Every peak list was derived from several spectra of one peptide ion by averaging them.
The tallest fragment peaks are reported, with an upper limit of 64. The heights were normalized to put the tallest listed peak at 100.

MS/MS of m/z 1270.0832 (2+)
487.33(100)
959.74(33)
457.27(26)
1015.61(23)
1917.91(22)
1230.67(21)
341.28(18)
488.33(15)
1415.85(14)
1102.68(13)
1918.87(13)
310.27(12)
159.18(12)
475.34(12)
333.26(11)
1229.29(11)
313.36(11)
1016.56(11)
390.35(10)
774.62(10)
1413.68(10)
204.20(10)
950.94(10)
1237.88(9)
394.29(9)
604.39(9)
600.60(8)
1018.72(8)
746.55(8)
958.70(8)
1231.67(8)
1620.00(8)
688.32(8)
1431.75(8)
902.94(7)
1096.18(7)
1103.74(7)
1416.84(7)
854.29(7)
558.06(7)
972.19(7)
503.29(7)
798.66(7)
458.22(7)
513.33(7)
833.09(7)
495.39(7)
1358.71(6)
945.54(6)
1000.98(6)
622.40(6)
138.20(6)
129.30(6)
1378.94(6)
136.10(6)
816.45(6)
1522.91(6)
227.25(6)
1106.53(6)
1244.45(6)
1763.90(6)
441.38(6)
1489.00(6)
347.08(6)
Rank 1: EVVM[Oxidation]M[Oxidation]PGGSGFGQGASGPSSSLPGWK - very high, 99%
Modifications: oxidation on M4 and oxidation on M5
Calculated monoisotopic mass: 2538.1519 Da
Matched intensity: 65%
Backbone bonds with an ion: 16 of 25
Identified fragments: y(2) = 333.26, y(3) = 390.35, y(4) = 487.33, y(5) = 600.60, y(7) = 774.62, y(9) = 958.70, y(10) = 1015.61, y(11) = 1102.68, y(13) = 1230.67, y(14) = 1358.71, y(15) = 1415.85, y(17) = 1620.00, y(18)(2+) = 854.29, y(19) = 1763.90, y(21) = 1917.91, y(21)(2+) = 959.74, b(4) = 475.34, b(5) = 622.40, y(1)-H2O = 129.30, b(3)-H2O = 310.27, b(4)-H2O = 457.27, b(5)-H2O = 604.39, b(8)-NH3 = 816.45, b(11)-H2O = 1106.53, imm(W) = 159.18, b(4)-H2O M+1 = 458.22, y(4) M+1 = 488.33, y(10) M+1 = 1016.56, y(11) M+1 = 1103.74, y(13) M+1 = 1231.67, y(15) M+1 = 1416.84, y(21) M+1 = 1918.87

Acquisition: Sample: Zea mays. Fragmentation method: HCD. Fragment masses are of low resolution, good to about 0.5 m/z.